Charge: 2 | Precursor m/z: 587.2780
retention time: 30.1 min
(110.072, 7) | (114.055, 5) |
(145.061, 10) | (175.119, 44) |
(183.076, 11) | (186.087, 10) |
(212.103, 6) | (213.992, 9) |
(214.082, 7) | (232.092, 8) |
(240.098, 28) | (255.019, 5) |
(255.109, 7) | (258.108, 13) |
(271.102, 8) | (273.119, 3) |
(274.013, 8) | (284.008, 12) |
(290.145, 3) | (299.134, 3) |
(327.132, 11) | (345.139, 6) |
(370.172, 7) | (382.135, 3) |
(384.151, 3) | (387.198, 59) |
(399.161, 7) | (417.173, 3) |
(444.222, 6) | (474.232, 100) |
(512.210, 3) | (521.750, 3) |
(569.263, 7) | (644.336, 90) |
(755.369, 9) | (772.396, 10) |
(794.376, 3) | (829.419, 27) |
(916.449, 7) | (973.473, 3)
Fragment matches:
m/z 175.12: y1
m/z 290.15: y2
m/z 387.20: y3
m/z 474.23: y4
m/z 644.34: y6
m/z 772.40: y7
m/z 829.42: y8
m/z 916.45: y9
m/z 973.47: y10
m/z 114.06: b1
m/z 258.11: b3
m/z 345.14: b4
m/z 273.12: y2-NH3
m/z 370.17: y3-NH3
m/z 755.37: y7-NH3
m/z 521.75: y11-H2O++
m/z 183.08: b2-H2O
m/z 240.10: b3-H2O
m/z 327.13: b4-H2O
m/z 384.15: b5-H2O
m/z 512.21: b6-H2O
m/z 145.06: int. SG
m/z 186.09: int. GQ
m/z 214.08: int. SGS-H2O
m/z 232.09: int. SGS
What it could be:
1. [+42.0106]-ASGSGQGLSPDR [99%]
Modified residues: acetylation on the N-terminus | Formula: C46H76N16O20 | Precursor error: -0.6 ppm | Share of listed intensity explained: 83% | From protein: Radial spoke head protein 9 homolog (RSPH9, Q9H1X1) | Residues: 13-24 | Taxon: Homo sapiens | Precursor neutral mass: 1172.541 Da | Stretches of unproven order: G7-L8

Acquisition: Sample from Homo sapiens. The data were collected using HCD fragmentation.